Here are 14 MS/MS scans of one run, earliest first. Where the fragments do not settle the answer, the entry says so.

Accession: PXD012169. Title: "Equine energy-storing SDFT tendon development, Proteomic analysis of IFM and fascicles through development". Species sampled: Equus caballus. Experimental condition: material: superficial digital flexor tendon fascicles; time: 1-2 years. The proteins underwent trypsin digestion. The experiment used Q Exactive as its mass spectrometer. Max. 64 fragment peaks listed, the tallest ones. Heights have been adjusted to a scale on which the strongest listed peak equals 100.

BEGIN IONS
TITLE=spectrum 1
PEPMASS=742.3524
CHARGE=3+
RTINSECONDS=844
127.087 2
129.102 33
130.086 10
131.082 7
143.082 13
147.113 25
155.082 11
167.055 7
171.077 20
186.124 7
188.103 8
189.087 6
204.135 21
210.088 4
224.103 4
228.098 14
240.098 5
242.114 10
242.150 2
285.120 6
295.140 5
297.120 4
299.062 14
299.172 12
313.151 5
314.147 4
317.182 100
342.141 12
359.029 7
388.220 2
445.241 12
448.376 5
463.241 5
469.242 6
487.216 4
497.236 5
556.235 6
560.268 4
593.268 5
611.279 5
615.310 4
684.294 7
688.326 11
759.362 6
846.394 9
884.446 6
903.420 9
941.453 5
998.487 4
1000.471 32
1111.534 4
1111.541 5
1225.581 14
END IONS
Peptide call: GGP[+15.9949]GGP[+15.9949]GVKGDKGEPGSAGADGAP[+15.9949]GK (confidence 70%); alternatively something else (confidence 30%)
Fragment matches: 147.113 -> y1, 204.135 -> y2, 317.182 -> y3, 388.220 -> y4, 445.241 -> y5, 560.268 -> y6, 688.326 -> y8, 759.362 -> y9, 846.394 -> y10, 903.420 -> y11, 1000.471 -> y12, 228.098 -> b3, 285.120 -> b4, 342.141 -> b5, 611.279 -> b8, 1225.581 -> b14, 129.102 -> y1-H2O, 130.086 -> y1-NH3, 186.124 -> y2-H2O, 299.172 -> y3-H2O, 210.088 -> b3-H2O, 593.268 -> b8-H2O, 314.147 -> a5, 127.087 -> int PG-CO, 143.082 -> int GP[+15.9949]-CO, 155.082 -> int PG, 171.077 -> int GP[+15.9949], 224.103 -> int PGS-H2O, 242.114 -> int PGS, 313.151 -> int PGSA, 497.236 -> int P[+15.9949]GGP[+15.9949]GV

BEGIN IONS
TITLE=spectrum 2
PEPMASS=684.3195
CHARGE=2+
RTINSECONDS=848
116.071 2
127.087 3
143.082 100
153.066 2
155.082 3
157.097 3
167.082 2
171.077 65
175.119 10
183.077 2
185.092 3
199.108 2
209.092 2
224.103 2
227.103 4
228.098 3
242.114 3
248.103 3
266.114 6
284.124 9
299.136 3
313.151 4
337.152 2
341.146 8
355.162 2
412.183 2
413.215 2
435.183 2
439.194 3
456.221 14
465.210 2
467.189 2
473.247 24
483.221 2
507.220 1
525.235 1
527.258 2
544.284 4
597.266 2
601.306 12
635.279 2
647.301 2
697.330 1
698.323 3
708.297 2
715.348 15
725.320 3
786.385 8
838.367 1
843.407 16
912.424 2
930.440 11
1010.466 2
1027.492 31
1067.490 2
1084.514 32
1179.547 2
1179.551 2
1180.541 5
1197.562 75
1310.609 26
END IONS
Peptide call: GP[+15.9949]P[+15.9949]GPSGANGAP[+15.9949]GQR (confidence 75%); alternatively something else (confidence 25%)
Fragment matches: 175.119 -> y1, 473.247 -> y4, 544.284 -> y5, 601.306 -> y6, 715.348 -> y7, 786.385 -> y8, 843.407 -> y9, 930.440 -> y10, 1027.492 -> y11, 1084.514 -> y12, 1197.562 -> y13, 1310.609 -> y14, 171.077 -> b2, 284.124 -> b3, 341.146 -> b4, 525.235 -> b6, 456.221 -> y4-NH3, 527.258 -> y5-NH3, 698.323 -> y7-NH3, 912.424 -> y10-H2O, 1010.466 -> y11-NH3, 1067.490 -> y12-NH3, 1179.551 -> y13-H2O, 1180.541 -> y13-NH3, 647.301 -> y14-NH3++, 153.066 -> b2-H2O, 266.114 -> b3-H2O, 507.220 -> b6-H2O, 635.279 -> b8-H2O, 143.082 -> a2, 313.151 -> a4, 127.087 -> int GP-CO, 155.082 -> int GP, 157.097 -> int PS-CO, 167.082 -> int PS-H2O, 185.092 -> int PS, 199.108 -> int P[+15.9949]P[+15.9949]-CO, 224.103 -> int GPS-H2O, 227.103 -> int P[+15.9949]P[+15.9949], 242.114 -> int GPS, 299.136 -> int P[+15.9949]GQ, 355.162 -> int P[+15.9949]GPS, 412.183 -> int P[+15.9949]GPSG, 483.221 -> int P[+15.9949]GPSGA

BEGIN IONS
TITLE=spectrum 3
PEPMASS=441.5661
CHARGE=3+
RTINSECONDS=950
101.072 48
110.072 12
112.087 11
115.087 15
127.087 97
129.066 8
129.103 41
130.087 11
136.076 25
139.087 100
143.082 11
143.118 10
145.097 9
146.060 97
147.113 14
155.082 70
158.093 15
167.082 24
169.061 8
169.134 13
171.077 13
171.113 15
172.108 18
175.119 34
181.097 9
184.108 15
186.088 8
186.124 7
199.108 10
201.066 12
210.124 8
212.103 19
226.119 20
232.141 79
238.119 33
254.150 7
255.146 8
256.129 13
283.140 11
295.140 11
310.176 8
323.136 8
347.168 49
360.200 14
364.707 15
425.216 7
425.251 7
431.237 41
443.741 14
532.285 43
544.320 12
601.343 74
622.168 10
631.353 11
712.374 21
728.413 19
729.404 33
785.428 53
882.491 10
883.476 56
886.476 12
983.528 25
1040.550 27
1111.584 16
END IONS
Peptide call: [+57.0215]-GPAGPTGPVGKDGR (confidence 65%); alternatively something else (confidence 35%)
Fragment matches: 175.119 -> y1, 232.141 -> y2, 347.168 -> y3, 532.285 -> y5, 631.353 -> y6, 728.413 -> y7, 364.707 -> y7++, 785.428 -> y8, 886.476 -> y9, 443.741 -> y9++, 983.528 -> y10, 1040.550 -> y11, 1111.584 -> y12, 212.103 -> b2, 283.140 -> b3, 158.093 -> y1-NH3, 184.108 -> a2, 255.146 -> a3, 226.119 -> int PAG, 238.119 -> int GPT-H2O, 254.150 -> int GPV, 256.129 -> int GPT, 112.087 -> imm(R-NH3)

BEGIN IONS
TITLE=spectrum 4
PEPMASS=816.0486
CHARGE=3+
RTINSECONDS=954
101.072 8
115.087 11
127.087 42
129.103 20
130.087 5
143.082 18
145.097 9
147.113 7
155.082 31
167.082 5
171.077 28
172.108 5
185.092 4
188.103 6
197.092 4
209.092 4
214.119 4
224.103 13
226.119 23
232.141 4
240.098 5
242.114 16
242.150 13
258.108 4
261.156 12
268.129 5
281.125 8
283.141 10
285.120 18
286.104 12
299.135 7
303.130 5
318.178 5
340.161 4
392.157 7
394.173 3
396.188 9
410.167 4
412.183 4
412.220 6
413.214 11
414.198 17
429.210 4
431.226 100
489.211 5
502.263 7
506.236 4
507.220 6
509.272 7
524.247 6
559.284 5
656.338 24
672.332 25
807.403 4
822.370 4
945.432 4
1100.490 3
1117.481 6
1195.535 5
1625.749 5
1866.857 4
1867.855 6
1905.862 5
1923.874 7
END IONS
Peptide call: GPSGPQGPSGPP[+15.9949]GP[+15.9949]KGNSGEP[+15.9949]GAP[+15.9949]GNK (confidence 30%); alternatively GPSGPQGPSGP[+15.9949]P[+15.9949]GPKGNSGEP[+15.9949]GAP[+15.9949]GNK (confidence 30%); alternatively GPSGPQGP[+15.9949]SGPP[+15.9949]GPKGNSGEP[+15.9949]GAP[+15.9949]GNK (confidence 5%); alternatively something else (confidence 35%)
The doubt is over which residue is modified.
Fragment matches, assuming the first: 147.113 -> y1, 261.156 -> y2, 318.178 -> y3, 431.226 -> y4, 502.263 -> y5, 559.284 -> y6, 672.332 -> y7, 945.432 -> y10, 155.082 -> b2, 242.114 -> b3, 299.135 -> b4, 396.188 -> b5, 524.247 -> b6, 822.370 -> b10, 129.103 -> y1-H2O, 130.087 -> y1-NH3, 413.214 -> y4-H2O, 414.198 -> y4-NH3, 1905.862 -> y21-NH3, 224.103 -> b3-H2O, 281.125 -> b4-H2O, 506.236 -> b6-H2O, 507.220 -> b6-NH3, 127.087 -> a2, 214.119 -> a3, 143.082 -> int P[+15.9949]G-CO, 167.082 -> int PS-H2O, 171.077 -> int P[+15.9949]G, 185.092 -> int PS, 226.119 -> int PQ, 242.150 -> int P[+15.9949]K, 268.129 -> int GPP[+15.9949], 283.141 -> int GPQ, 285.120 -> int P[+15.9949]GN, 340.161 -> int GPQG, 412.183 -> int P[+15.9949]GAP[+15.9949]G, 412.220 -> int P[+15.9949]GP[+15.9949]K, 509.272 -> int PP[+15.9949]GP[+15.9949]K, 101.072 -> imm(Q)

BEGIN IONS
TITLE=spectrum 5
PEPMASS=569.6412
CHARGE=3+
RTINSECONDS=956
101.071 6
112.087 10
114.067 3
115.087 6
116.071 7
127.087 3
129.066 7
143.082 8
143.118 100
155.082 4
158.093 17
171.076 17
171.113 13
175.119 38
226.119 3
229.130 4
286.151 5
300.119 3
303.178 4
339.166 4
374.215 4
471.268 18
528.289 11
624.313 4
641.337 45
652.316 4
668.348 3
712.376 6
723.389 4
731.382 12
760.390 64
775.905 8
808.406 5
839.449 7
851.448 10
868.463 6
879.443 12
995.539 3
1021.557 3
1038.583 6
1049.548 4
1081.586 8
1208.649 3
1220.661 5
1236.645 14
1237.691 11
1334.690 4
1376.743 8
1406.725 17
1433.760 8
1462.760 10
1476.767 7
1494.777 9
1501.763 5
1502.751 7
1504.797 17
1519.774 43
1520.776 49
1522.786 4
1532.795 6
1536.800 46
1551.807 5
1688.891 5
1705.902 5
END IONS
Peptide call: GLP[+15.9949]GERGRVGAP[+15.9949]GPAGAR (confidence 75%); alternatively something else (confidence 25%)
Fragment matches: 175.119 -> y1, 303.178 -> y3, 374.215 -> y4, 471.268 -> y5, 528.289 -> y6, 641.337 -> y7, 712.376 -> y8, 868.463 -> y10, 1081.586 -> y12, 1237.691 -> y13, 1536.800 -> y16, 171.113 -> b2, 839.449 -> b8, 995.539 -> b10, 1236.645 -> b13, 731.382 -> b16++, 1532.795 -> b17, 158.093 -> y1-NH3, 229.130 -> y2-NH3, 286.151 -> y3-NH3, 624.313 -> y7-NH3, 1220.661 -> y13-NH3, 1406.725 -> y15-NH3, 1519.774 -> y16-NH3, 760.390 -> y16-NH3++, 1049.548 -> b11-NH3, 143.118 -> a2, 1208.649 -> a13, 1504.797 -> a17, 101.071 -> int GA-CO, 127.087 -> int GP-CO, 129.066 -> int GA, 143.082 -> int P[+15.9949]G-CO, 155.082 -> int GP, 171.076 -> int P[+15.9949]G, 226.119 -> int GPA, 300.119 -> int P[+15.9949]GE, 339.166 -> int AP[+15.9949]GP, 112.087 -> imm(R-NH3), 1520.776 -> y16-NH3 M+1

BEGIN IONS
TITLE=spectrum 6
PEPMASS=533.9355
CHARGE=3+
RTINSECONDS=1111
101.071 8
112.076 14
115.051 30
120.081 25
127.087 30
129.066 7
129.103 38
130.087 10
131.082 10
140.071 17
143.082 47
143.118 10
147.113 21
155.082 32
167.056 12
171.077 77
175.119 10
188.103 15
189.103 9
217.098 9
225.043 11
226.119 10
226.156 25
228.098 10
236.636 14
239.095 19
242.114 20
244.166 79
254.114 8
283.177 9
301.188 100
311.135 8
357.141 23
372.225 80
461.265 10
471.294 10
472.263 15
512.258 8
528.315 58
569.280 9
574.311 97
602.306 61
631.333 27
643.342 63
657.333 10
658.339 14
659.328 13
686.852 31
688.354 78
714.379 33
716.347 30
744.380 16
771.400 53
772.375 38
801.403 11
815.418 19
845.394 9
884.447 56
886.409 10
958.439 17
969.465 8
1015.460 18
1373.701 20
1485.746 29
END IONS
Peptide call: GGP[+15.9949]GARGFP[+15.9949]GADGVAGPK (confidence 90%)
Modifications: oxidation on P3 and oxidation on P9
Theoretical neutral mass: 1598.7801 Da
Bonds covered: 15 of 17
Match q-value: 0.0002
Fragment matches: 147.113 -> y1, 244.166 -> y2, 301.188 -> y3, 372.225 -> y4, 471.294 -> y5, 528.315 -> y6, 643.342 -> y7, 714.379 -> y8, 771.400 -> y9, 884.447 -> y10, 658.339 -> y14++, 686.852 -> y15++, 1485.746 -> y16, 115.051 -> b2, 228.098 -> b3, 512.258 -> b6, 569.280 -> b7, 716.347 -> b8, 886.409 -> b10, 129.103 -> y1-H2O, 130.087 -> y1-NH3, 226.156 -> y2-H2O, 283.177 -> y3-H2O, 688.354 -> a8, 101.071 -> int GA-CO, 127.087 -> int GP-CO, 129.066 -> int GA, 143.082 -> int GP[+15.9949]-CO, 155.082 -> int GP, 171.077 -> int GP[+15.9949], 226.119 -> int AGP, 242.114 -> int P[+15.9949]GA, 357.141 -> int P[+15.9949]GAD, 602.306 -> int P[+15.9949]GARGF, 120.081 -> imm(F)

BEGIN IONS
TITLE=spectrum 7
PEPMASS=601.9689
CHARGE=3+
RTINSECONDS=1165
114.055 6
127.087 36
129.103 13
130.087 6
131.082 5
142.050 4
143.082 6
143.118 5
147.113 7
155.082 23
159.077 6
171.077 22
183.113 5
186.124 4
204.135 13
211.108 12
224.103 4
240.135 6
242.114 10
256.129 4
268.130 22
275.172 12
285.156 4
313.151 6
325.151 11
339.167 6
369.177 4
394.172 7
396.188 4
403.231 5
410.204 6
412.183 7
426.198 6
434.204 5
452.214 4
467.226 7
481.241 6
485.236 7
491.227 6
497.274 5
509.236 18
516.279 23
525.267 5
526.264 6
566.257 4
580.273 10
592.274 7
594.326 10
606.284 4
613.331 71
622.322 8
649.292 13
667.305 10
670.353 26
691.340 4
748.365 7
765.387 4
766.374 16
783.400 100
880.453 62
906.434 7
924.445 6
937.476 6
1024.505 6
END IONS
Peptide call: TGPP[+15.9949]GPSGISGPP[+15.9949]GPP[+15.9949]GAAGK (confidence 70%); alternatively something else (confidence 30%)
Fragment matches: 147.113 -> y1, 204.135 -> y2, 275.172 -> y3, 403.231 -> y5, 516.279 -> y6, 613.331 -> y7, 670.353 -> y8, 783.400 -> y9, 880.453 -> y10, 937.476 -> y11, 1024.505 -> y12, 159.077 -> b2, 256.129 -> b3, 369.177 -> b4, 426.198 -> b5, 667.305 -> b8, 924.445 -> b11, 129.103 -> y1-H2O, 130.087 -> y1-NH3, 186.124 -> y2-H2O, 766.374 -> y9-NH3, 592.274 -> b7-H2O, 649.292 -> b8-H2O, 906.434 -> b11-H2O, 131.082 -> a2, 127.087 -> int GP-CO, 143.082 -> int AA, 155.082 -> int GP, 171.077 -> int P[+15.9949]G, 183.113 -> int PP[+15.9949]-CO, 211.108 -> int PP[+15.9949], 224.103 -> int GPS-H2O, 242.114 -> int GPS, 268.130 -> int GPP[+15.9949], 313.151 -> int P[+15.9949]GAA, 325.151 -> int GPP[+15.9949]G, 339.167 -> int PP[+15.9949]GA, 410.204 -> int PP[+15.9949]GAA, 412.183 -> int P[+15.9949]GPSG, 452.214 -> int PP[+15.9949]GPS, 467.226 -> int PP[+15.9949]GAAG, 509.236 -> int PP[+15.9949]GPSG, 525.267 -> int P[+15.9949]GPSGI

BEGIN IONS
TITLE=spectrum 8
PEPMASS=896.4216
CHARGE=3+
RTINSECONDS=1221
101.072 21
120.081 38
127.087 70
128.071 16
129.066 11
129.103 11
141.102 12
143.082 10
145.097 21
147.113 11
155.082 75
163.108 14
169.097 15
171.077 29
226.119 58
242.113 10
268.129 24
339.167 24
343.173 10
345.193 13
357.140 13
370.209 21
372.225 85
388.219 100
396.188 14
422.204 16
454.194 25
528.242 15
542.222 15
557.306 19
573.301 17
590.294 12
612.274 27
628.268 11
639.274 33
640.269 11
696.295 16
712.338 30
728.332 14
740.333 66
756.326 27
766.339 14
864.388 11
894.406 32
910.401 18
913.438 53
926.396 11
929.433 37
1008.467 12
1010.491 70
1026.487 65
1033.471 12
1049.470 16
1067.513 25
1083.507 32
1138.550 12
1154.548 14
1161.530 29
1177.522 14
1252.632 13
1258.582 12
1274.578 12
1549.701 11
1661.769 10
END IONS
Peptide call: GAPGDRGEPGPP[+15.9949]GPAGFAGPP[+15.9949]GADGQP[+15.9949]GAK (confidence 20%); alternatively GAPGDRGEP[+15.9949]GPPGPAGFAGPP[+15.9949]GADGQP[+15.9949]GAK (confidence 20%); alternatively GAP[+15.9949]GDRGEPGPPGPAGFAGPP[+15.9949]GADGQP[+15.9949]GAK (confidence 10%); alternatively something else (confidence 50%)
The doubt is over which residue is modified.
Fragment matches, assuming the first: 147.113 -> y1, 388.219 -> y4, 573.301 -> y6, 929.433 -> y10, 1026.487 -> y11, 1083.507 -> y12, 1154.548 -> y13, 129.066 -> b2, 226.119 -> b3, 740.333 -> b8, 894.406 -> b10, 1161.530 -> b13, 1258.582 -> b14, 1661.769 -> b19, 129.103 -> y1-H2O, 370.209 -> y4-H2O, 1008.467 -> y11-H2O, 1049.470 -> b24-NH3++, 101.072 -> a2, 712.338 -> a8, 242.113 -> int P[+15.9949]GA, 268.129 -> int GPP[+15.9949], 339.167 -> int P[+15.9949]GPA, 343.173 -> int RGE, 357.140 -> int P[+15.9949]GAD, 396.188 -> int P[+15.9949]GPAG, 422.204 -> int PGPP[+15.9949]G, 454.194 -> int PP[+15.9949]GAD, 542.222 -> int P[+15.9949]GADGQ, 612.274 -> int PGDRGE, 120.081 -> imm(F)

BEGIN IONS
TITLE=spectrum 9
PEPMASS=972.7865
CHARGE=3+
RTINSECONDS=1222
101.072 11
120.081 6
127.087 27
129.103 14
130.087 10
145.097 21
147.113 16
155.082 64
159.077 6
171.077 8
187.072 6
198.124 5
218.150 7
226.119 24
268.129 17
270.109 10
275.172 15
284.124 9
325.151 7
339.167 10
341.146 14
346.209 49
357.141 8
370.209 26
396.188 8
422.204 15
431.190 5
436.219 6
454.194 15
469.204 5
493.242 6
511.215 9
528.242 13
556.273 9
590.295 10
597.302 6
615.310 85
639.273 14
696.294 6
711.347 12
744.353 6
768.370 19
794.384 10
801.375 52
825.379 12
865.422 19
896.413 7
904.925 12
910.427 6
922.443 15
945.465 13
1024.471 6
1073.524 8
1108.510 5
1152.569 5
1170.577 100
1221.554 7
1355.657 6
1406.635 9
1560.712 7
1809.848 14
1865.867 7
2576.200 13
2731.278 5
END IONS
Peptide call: unassigned

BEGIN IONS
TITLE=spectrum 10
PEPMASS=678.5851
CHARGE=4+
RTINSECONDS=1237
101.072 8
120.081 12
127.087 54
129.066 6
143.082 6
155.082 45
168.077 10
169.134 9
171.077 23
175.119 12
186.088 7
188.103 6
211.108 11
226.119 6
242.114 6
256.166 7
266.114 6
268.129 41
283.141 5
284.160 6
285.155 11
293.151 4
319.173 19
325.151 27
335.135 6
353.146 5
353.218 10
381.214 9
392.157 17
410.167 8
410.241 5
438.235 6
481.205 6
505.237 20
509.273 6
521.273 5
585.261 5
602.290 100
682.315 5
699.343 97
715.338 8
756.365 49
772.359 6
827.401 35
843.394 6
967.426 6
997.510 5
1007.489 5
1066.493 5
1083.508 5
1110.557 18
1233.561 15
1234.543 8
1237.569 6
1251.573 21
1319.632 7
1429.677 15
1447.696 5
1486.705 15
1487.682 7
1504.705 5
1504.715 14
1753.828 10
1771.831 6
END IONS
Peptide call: QGPSGASGERGPP[+15.9949]GPVGPP[+15.9949]GLAGPPGESGR (confidence 70%); alternatively something else (confidence 30%)
Fragment matches: 175.119 -> y1, 319.173 -> y3, 505.237 -> y5, 602.290 -> y6, 699.343 -> y7, 756.365 -> y8, 827.401 -> y9, 997.510 -> y11, 1110.557 -> y12, 186.088 -> b2, 283.141 -> b3, 585.261 -> b7, 1251.573 -> b14, 1447.696 -> b16, 1504.715 -> b17, 1771.831 -> b20, 682.315 -> y7-NH3, 168.077 -> b2-H2O, 266.114 -> b3-NH3, 353.146 -> b4-NH3, 410.167 -> b5-NH3, 481.205 -> b6-NH3, 967.426 -> b11-NH3, 1233.561 -> b14-H2O, 1234.543 -> b14-NH3, 1429.677 -> b16-H2O, 1486.705 -> b17-H2O, 1487.682 -> b17-NH3, 1753.828 -> b20-H2O, 101.072 -> a1, 127.087 -> int GP-CO, 129.066 -> int GA, 143.082 -> int P[+15.9949]G-CO, 155.082 -> int GP, 171.077 -> int P[+15.9949]G, 211.108 -> int PP[+15.9949], 226.119 -> int AGP, 242.114 -> int GPS, 268.129 -> int GPP[+15.9949], 284.160 -> int P[+15.9949]GL, 325.151 -> int GPP[+15.9949]G, 381.214 -> int PP[+15.9949]GL, 509.273 -> int PP[+15.9949]GLAG, 521.273 -> int PP[+15.9949]GPVG

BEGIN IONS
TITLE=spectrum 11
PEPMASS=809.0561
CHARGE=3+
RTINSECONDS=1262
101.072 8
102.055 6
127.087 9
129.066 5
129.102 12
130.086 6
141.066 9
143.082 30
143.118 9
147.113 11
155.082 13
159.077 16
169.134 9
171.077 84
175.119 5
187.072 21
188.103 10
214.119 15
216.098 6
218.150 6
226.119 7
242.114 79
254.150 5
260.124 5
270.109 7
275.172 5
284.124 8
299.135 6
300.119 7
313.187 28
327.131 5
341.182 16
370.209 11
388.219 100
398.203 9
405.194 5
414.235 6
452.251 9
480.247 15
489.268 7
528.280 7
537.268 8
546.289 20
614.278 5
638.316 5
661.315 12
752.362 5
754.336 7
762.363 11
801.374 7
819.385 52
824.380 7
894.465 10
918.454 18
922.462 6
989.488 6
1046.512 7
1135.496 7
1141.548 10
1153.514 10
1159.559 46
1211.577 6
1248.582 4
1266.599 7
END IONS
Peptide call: GETGPP[+15.9949]GP[+15.9949]VGSQGLP[+15.9949]GAVGTDGTP[+15.9949]GAK (confidence 35%); alternatively GETGP[+15.9949]P[+15.9949]GPVGSQGLP[+15.9949]GAVGTDGTP[+15.9949]GAK (confidence 35%); alternatively something else (confidence 30%)
The doubt is over which residue is modified.
Fragment matches, assuming the first: 147.113 -> y1, 218.150 -> y2, 275.172 -> y3, 388.219 -> y4, 489.268 -> y5, 546.289 -> y6, 661.315 -> y7, 762.363 -> y8, 819.385 -> y9, 918.454 -> y10, 989.488 -> y11, 1046.512 -> y12, 1159.559 -> y13, 187.072 -> b2, 824.380 -> b9, 1153.514 -> b13, 1266.599 -> b14, 129.102 -> y1-H2O, 130.086 -> y1-NH3, 370.209 -> y4-H2O, 528.280 -> y6-H2O, 801.374 -> y9-H2O, 1141.548 -> y13-H2O, 270.109 -> b3-H2O, 327.131 -> b4-H2O, 1135.496 -> b13-H2O, 1248.582 -> b14-H2O, 159.077 -> a2, 260.124 -> a3, 127.087 -> int GP-CO, 129.066 -> int GA, 143.082 -> int P[+15.9949]G-CO, 155.082 -> int GP, 171.077 -> int P[+15.9949]G, 188.103 -> int SQ-CO, 216.098 -> int SQ, 242.114 -> int P[+15.9949]GA, 284.124 -> int P[+15.9949]GP[+15.9949], 341.182 -> int GLP[+15.9949]G, 398.203 -> int P[+15.9949]GAVG, 480.247 -> int PP[+15.9949]GP[+15.9949]V, 537.268 -> int PP[+15.9949]GP[+15.9949]VG, 101.072 -> imm(Q), 102.055 -> imm(E)

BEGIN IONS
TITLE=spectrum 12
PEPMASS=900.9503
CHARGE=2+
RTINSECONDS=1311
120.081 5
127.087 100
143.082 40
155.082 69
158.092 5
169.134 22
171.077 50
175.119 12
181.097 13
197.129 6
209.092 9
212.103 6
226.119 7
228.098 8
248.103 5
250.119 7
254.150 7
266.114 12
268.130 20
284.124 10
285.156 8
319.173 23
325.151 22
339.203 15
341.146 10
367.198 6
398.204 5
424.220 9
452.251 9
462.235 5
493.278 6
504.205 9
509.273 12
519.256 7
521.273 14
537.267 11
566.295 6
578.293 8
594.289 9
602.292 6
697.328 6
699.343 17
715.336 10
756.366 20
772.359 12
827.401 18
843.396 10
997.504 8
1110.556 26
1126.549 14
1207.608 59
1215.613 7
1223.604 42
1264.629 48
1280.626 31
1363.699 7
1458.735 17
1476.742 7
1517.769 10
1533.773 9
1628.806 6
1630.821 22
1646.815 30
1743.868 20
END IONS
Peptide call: GPP[+15.9949]GP[+15.9949]VGPP[+15.9949]GLAGPPGESGR (confidence 70%); alternatively something else (confidence 30%)
Fragment matches: 175.119 -> y1, 319.173 -> y3, 602.292 -> y6, 699.343 -> y7, 756.366 -> y8, 827.401 -> y9, 997.504 -> y11, 1110.556 -> y12, 1207.608 -> y13, 1264.629 -> y14, 1363.699 -> y15, 1476.742 -> y16, 1533.773 -> y17, 1646.815 -> y18, 1743.868 -> y19, 155.082 -> b2, 268.130 -> b3, 325.151 -> b4, 537.267 -> b6, 594.289 -> b7, 158.092 -> y1-NH3, 462.235 -> y10-NH3++, 1458.735 -> y16-H2O, 1628.806 -> y18-H2O, 250.119 -> b3-H2O, 519.256 -> b6-H2O, 843.396 -> b10-H2O, 127.087 -> a2, 509.273 -> a6, 566.295 -> a7, 143.082 -> int P[+15.9949]G-CO, 171.077 -> int P[+15.9949]G, 226.119 -> int AGP, 254.150 -> int VGP, 284.124 -> int P[+15.9949]GP[+15.9949], 339.203 -> int LAGP, 367.198 -> int P[+15.9949]VGP, 452.251 -> int PP[+15.9949]GLA

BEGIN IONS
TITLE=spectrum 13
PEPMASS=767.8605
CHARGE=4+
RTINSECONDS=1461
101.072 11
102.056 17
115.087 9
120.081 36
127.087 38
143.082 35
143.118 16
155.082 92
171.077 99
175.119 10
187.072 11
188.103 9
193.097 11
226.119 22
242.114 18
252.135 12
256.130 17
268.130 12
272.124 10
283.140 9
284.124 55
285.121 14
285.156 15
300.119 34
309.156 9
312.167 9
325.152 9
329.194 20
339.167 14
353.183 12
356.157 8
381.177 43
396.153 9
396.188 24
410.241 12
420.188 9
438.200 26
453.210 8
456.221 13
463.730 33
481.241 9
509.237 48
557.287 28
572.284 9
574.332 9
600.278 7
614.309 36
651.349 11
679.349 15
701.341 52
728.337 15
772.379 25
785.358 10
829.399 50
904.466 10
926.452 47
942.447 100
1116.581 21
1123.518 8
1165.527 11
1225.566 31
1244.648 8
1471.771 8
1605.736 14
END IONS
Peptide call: GLP[+15.9949]GPP[+15.9949]GAP[+15.9949]GPQGFQGPPGEP[+15.9949]GEPGASGPMGPR (confidence 30%); alternatively something else (confidence 70%)
Fragment matches: 175.119 -> y1, 329.194 -> y3, 557.287 -> y5, 614.309 -> y6, 701.341 -> y7, 772.379 -> y8, 829.399 -> y9, 926.452 -> y10, 463.730 -> y10++, 1225.566 -> y13, 1605.736 -> y17, 679.349 -> b8, 312.167 -> y3-NH3, 143.118 -> a2, 651.349 -> a8, 226.119 -> int PGA, 242.114 -> int P[+15.9949]GA, 252.135 -> int GPP, 268.130 -> int P[+15.9949]GP, 283.140 -> int GPQ, 284.124 -> int PGE, 300.119 -> int GEP[+15.9949], 309.156 -> int GPPG, 325.152 -> int GPP[+15.9949]G, 339.167 -> int PP[+15.9949]GA, 381.177 -> int P[+15.9949]GPP[+15.9949], 396.188 -> int P[+15.9949]GPQ, 438.200 -> int P[+15.9949]GPP[+15.9949]G, 453.210 -> int P[+15.9949]GPQG, 509.237 -> int P[+15.9949]GPP[+15.9949]GA, 600.278 -> int P[+15.9949]GPQGF, 101.072 -> imm(Q), 102.056 -> imm(E), 120.081 -> imm(F)

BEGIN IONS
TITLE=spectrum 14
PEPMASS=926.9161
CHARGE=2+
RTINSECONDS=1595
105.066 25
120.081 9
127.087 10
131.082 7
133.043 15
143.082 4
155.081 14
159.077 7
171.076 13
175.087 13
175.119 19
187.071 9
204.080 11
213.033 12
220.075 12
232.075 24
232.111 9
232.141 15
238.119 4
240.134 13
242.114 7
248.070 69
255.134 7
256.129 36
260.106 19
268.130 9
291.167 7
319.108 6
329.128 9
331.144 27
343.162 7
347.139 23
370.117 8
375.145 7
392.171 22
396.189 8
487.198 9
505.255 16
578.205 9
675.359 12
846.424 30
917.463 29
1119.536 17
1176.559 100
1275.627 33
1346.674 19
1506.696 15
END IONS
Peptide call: SC[+57.0215]VC[+57.0215]AVGW[+15.9949]AGNGLLC[+57.0215]GR (confidence 90%)
Modifications: carbamidomethylation on C2, carbamidomethylation on C4, oxidation on W8 and carbamidomethylation on C15
Theoretical neutral mass: 1851.8178 Da
Bonds covered: 13 of 16
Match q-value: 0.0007
Fragment matches: 175.119 -> y1, 232.141 -> y2, 392.171 -> y3, 505.255 -> y4, 675.359 -> y6, 846.424 -> y8, 917.463 -> y9, 1119.536 -> y10, 1176.559 -> y11, 1275.627 -> y12, 1346.674 -> y13, 1506.696 -> y14, 248.070 -> b2, 347.139 -> b3, 578.205 -> b5, 375.145 -> y3-NH3, 329.128 -> b3-H2O, 220.075 -> a2, 204.080 -> int C[+57.0215]A-CO, 232.075 -> int C[+57.0215]A, 232.111 -> int C[+57.0215]V-CO, 260.106 -> int C[+57.0215]V, 331.144 -> int VC[+57.0215]A, 133.043 -> imm(C(cam))